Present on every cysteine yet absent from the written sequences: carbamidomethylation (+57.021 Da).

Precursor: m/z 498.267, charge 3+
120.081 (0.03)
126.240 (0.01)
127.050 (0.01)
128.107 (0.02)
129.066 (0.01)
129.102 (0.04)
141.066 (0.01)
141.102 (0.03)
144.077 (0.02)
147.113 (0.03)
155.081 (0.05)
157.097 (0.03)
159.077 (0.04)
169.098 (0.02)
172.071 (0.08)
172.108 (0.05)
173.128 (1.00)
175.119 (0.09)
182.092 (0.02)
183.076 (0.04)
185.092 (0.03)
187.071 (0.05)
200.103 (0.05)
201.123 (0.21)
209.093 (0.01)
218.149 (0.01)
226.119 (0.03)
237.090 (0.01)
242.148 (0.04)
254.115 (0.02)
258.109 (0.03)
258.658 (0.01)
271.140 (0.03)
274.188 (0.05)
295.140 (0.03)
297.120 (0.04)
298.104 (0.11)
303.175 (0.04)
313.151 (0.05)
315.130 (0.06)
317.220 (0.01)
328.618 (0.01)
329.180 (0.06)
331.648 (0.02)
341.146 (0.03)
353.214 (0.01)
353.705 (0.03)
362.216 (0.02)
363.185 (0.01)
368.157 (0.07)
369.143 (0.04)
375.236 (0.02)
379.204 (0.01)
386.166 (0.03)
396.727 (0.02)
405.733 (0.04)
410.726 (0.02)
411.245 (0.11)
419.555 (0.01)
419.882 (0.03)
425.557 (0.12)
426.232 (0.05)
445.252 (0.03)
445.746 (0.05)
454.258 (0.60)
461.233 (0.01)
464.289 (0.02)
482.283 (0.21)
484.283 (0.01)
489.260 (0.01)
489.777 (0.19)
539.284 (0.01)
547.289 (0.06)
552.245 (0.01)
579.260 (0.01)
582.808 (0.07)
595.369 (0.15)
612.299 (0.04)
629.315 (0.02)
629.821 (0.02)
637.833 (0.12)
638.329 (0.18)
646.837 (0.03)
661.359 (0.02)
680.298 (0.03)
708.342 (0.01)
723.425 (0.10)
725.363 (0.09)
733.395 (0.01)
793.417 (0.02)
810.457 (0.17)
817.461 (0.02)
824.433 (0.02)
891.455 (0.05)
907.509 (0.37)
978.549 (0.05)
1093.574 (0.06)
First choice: SLQADAPSQLAHVR (prob. 0.99)
Mods: none | Molecular formula: C63H105N21O21 | Monoisotopic mass: 1491.7794 Da | Share of listed intensity explained: 75% | Bonds covered: 12 of 13 | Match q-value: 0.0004 | Protein match: Apolipoprotein A-I (LOC127362115, A0A8P4GDQ8) | Protein positions: 20-33 | Cleavage: one end was not made by the enzyme | Order taken from the database: S1-L2
Fragment assignments:
ion	m/z
a2	173.128
y8(2+)	454.258
y8	907.509
y4	482.283
b2	201.123
y9(2+)	489.777
y12-NH3(2+)	638.329
y7	810.457
y5	595.369
y12-H2O(2+)	637.833
y3	411.245
y6	723.425
y1	175.119
y11(2+)	582.808
y10	1093.574
y10(2+)	547.289
b3	329.180
QAD internal	315.130
y9	978.549
QA-CO internal	172.108
y8-NH3(2+)	445.746
PSQL internal	426.232
y2	274.188
PSQ internal	313.151
AD internal	187.071
QA internal	200.103
AD-CO internal	159.077
LQ internal	242.148
y7(2+)	405.733
PS-CO internal	157.097
PS internal	185.092
PSQ-H2O internal	295.140
y8-H2O(2+)	445.252
ADA internal	258.109
AP-CO internal	141.102
QADA internal	386.166
y12(2+)	646.837
y6-NH3(2+)	353.705
y6(2+)	362.216
y7-H2O(2+)	396.727
AP internal	169.098

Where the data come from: Sample species: Dicentrarchus labrax. The sample: material: blood serum. Proteins were digested with trypsin. Instrument: Orbitrap Exploris 480.